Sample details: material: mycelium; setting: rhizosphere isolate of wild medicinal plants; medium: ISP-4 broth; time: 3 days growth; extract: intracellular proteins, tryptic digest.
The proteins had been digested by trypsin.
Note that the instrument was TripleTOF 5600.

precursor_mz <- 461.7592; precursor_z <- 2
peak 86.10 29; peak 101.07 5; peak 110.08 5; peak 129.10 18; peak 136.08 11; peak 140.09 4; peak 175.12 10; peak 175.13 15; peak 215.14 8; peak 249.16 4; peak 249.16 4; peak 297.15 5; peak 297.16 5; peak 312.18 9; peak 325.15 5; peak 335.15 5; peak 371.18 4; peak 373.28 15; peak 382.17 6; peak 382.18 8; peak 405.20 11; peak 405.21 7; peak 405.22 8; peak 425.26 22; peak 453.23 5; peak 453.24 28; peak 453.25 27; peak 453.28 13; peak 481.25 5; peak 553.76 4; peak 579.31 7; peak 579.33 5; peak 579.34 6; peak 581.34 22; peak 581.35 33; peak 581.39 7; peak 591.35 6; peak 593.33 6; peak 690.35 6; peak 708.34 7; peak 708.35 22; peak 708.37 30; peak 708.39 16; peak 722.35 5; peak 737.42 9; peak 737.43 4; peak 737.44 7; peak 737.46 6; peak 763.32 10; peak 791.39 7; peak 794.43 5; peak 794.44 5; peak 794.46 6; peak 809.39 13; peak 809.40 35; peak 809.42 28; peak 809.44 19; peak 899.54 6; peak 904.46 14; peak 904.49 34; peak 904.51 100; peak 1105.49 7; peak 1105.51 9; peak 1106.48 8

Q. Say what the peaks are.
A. 175.12 y1 +R, 312.18 y2 +H, 425.26 y3 +L, 581.35 y5 +GV, 737.44 y7 +GV, 794.46 y8 +G, 325.15 b4-NH3, 382.17 b5-NH3, 481.25 b6-NH3, 593.33 b7-H2O, 101.07 a1, 453.25 p-NH3++, 86.10 Imm-L/I

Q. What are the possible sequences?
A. QGGVGVLHR
How sure: 99%
Other candidates: none

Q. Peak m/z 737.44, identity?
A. Peak m/z 737.44 -> y7: the last 7 residues (GVGVLHR), charge 1+.

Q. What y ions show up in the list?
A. y1, y2, y3, y5, y7 and y8.

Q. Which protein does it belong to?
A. Inosine-5'-monophosphate dehydrogenase (guaB, A0A423V2S5), residues 72 to 80.

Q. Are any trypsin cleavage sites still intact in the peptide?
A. None present.